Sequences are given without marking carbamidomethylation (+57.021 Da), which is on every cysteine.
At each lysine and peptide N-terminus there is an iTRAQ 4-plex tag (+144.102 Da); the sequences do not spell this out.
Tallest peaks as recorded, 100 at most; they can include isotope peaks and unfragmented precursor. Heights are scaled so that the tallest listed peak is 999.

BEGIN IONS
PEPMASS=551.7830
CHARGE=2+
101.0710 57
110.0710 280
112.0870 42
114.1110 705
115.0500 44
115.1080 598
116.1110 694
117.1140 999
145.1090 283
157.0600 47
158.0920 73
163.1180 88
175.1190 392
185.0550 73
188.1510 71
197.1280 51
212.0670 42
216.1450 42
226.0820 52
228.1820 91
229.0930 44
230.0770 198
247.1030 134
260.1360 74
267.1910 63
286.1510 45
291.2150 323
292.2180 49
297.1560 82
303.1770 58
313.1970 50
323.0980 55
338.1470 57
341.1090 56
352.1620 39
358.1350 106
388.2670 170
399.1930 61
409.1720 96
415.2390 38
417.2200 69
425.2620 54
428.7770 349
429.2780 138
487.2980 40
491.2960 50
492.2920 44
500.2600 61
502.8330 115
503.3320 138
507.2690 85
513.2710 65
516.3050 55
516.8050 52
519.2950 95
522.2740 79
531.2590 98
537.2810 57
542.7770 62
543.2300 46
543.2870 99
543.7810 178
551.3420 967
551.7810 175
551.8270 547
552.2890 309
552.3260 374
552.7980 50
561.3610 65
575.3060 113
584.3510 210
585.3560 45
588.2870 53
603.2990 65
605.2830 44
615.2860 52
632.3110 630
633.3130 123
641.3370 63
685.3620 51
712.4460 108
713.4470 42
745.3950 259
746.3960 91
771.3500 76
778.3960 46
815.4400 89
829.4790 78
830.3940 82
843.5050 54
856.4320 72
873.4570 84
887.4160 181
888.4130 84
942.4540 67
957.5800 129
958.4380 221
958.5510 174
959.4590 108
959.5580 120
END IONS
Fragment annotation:
  117.1140 reporter ion
  114.1110 reporter ion
  116.1110 reporter ion
  115.1080 reporter ion
  175.1190 y1+
  145.1090 tag ion
  887.4160 y10+
  551.7810 prec++
  888.4130 y10+ isotope
  830.3940 y9+
  158.0920 y1-NH3+
  188.1510 a1+
  542.7770 prec-H2O++
  605.2830 y6+
  112.0870 imm. R-NH3
  216.1450 b1+
Top candidate: AGPGAAAGCAR
Confidence: probable, 90%
PTMs: only the fixed ones
Theoretical neutral mass: 1101.5471 Da
Mass error: +3.9 ppm
Matched intensity: 31%
Cleavages seen: 4 of 10
Protein: MIA SH3 domain ER export factor 2 (Mia2, H3BJS0)
Position in protein: 2-12
Organism: Mus musculus
Observed mass: 1101.551 Da

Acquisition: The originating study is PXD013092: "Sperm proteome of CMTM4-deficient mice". The sample comes from Mus musculus. Digestion was done with trypsin. Instrument | Q Exactive.